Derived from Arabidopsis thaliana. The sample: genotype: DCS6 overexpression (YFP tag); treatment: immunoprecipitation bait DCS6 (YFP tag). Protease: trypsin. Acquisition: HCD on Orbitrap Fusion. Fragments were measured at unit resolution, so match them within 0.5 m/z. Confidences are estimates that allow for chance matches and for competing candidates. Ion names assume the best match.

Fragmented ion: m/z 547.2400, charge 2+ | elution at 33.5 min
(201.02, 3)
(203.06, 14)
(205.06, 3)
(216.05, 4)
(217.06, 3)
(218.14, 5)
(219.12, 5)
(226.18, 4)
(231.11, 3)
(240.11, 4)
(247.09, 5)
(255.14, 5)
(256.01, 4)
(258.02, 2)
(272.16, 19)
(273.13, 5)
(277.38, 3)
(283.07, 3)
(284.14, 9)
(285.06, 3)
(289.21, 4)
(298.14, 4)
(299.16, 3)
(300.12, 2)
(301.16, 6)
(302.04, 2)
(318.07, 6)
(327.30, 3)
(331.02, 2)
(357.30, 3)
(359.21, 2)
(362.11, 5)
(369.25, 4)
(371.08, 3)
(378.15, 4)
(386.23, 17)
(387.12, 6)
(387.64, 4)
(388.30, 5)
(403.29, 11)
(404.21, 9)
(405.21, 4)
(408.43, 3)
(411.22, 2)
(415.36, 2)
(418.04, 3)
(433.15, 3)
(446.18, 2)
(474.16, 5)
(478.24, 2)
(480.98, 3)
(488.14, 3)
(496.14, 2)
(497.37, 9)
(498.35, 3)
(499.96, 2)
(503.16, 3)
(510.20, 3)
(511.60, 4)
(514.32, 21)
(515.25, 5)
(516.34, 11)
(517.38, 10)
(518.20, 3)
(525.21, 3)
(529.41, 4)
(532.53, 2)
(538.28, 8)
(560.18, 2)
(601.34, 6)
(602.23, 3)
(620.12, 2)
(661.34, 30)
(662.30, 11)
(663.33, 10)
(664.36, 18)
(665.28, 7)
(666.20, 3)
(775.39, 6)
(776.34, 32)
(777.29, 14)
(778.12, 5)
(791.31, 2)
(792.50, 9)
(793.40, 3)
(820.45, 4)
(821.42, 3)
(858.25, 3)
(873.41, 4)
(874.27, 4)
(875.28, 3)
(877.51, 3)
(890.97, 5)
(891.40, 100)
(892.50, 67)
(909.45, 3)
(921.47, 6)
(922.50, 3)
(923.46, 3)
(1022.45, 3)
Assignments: 203.06 (b2), 255.14 (y2-NH3), 272.16 (y2), 318.07 (b3), 386.23 (y3), 387.12 (y3 isotope), 433.15 (b4), 514.32 (y4), 515.25 (y4 isotope), 538.28 (p-H2O²⁺), 661.34 (y5), 662.30 (y5 isotope), 776.34 (y6), 777.29 (y6 isotope), 873.41 (y7-H2O), 891.40 (y7), 892.50 (y7 isotope), 1022.45 (y8)
Best match: AMDDFQNPR [high]
PTMs: none
Calculated mass: 1092.4658 Da
Precursor mass error: -0.4 ppm
Share of listed intensity explained: 51%
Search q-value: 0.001
Precursor neutral mass: 1092.465 Da
Peptide ends: one end was not made by the enzyme